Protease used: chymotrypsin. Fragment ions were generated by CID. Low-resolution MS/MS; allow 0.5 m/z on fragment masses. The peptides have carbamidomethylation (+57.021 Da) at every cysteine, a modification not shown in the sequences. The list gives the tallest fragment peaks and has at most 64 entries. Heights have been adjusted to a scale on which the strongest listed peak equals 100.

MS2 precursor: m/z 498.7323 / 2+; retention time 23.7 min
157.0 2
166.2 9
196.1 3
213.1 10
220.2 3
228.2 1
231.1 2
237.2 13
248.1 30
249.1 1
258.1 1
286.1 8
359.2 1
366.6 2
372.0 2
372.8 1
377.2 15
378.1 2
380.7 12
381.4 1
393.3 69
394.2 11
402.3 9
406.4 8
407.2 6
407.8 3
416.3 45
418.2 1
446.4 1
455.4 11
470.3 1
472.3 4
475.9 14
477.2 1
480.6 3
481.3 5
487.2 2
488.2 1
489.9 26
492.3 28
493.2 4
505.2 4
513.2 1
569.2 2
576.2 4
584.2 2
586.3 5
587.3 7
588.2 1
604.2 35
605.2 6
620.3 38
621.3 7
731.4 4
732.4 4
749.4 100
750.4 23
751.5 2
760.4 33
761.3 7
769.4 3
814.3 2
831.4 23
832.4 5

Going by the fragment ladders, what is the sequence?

Precursor (2+) at m/z 498.7323: neutral mass 995.450 Da.

y ladder, read from the C-terminal end, beginning with water plus a proton (19.018):
y1 166.2: +147.2 = F
y2 237.2: +71.0 = A
y3 393.3: +156.1 = R
y4 492.3: +99.0 = V
y5 620.3: +128.0 = K/Q
y6 749.4: +129.1 = E
Remainder from the last y ion to MH+: 247.1 = perhaps C(+57.02) + S (order unknown)

With a proton (1.007) as the starting point, the b ladder from the N-terminus reads:
b2 248.1: +247.1 = perhaps C(+57.02) + S (order unknown)
b3 377.2: +129.1 = E
b4 505.2: +128.0 = K/Q
b5 604.2: +99.0 = V
b6 760.4: +156.2 = R
b7 831.4: +71.0 = A
From the final b ion to the whole peptide (MH+ minus water): 147.0 = F

Putting the steps together: <247.1>E(K/Q)VRAF. This is not a full sequence.

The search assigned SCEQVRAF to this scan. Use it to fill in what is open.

The gap of 247.1 is SC[+57.0215], calculated 247.063.
Its calculated mass is 995.449 Da, and the precursor gives 995.450.

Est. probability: 99%
Labelled peaks:
749.4 → y6
393.3 → y3
416.3 → b7++
620.3 → y5
604.2 → b5
760.4 → b6
248.1 → b2
492.3 → y4
489.9 → prec-H2O++
831.4 → b7
750.4 → y6 isotope
377.2 → b3
237.2 → y2
380.7 → b6++
394.2 → y3 isotope
455.4 → y7++
166.2 → y1
621.3 → y5 isotope
587.3 → b5-NH3
761.3 → b6 isotope
605.2 → b5 isotope
832.4 → b7 isotope
586.3 → b5-H2O
493.2 → y4 isotope
731.4 → y6-H2O
505.2 → b4
576.2 → a5
487.2 → b4-H2O
231.1 → b2-NH3
378.1 → b3 isotope
588.2 → b5-NH3 isotope